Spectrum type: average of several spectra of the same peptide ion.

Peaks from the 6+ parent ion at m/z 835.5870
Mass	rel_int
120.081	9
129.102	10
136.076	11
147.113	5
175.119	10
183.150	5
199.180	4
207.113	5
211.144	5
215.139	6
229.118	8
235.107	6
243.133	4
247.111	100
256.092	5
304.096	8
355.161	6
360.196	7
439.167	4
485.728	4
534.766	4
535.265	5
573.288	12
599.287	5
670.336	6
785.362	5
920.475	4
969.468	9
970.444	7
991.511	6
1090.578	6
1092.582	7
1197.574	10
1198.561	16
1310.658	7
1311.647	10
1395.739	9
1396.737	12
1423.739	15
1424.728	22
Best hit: TQQLM[Oxidation]N[Deamidated]LGATIYFNHRPENVRDASVVVVSSAISADN[Deamidated]PEIVAAHEAR
Confidence: outside chance
Other contenders: TQQLM[Oxidation]NLGATIYFN[Deamidated]HRPENVRDASVVVVSSAISADN[Deamidated]PEIVAAHEAR (outside chance); TQQLM[Oxidation]NLGATIYFNHRPEN[Deamidated]VRDASVVVVSSAISADN[Deamidated]PEIVAAHEAR (outside chance); TQQLM[Oxidation]N[Deamidated]LGATIYFN[Deamidated]HRPENVRDASVVVVSSAISADNPEIVAAHEAR (outside chance)
Annotation for the leading candidate: 136.076 immonium Y, 175.119 y1, 969.468 y19++, 120.081 immonium F, 1092.582 y10, 991.511 b26+++

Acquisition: In terms of species, the sample is from Escherichia coli. Fragmentation by HCD.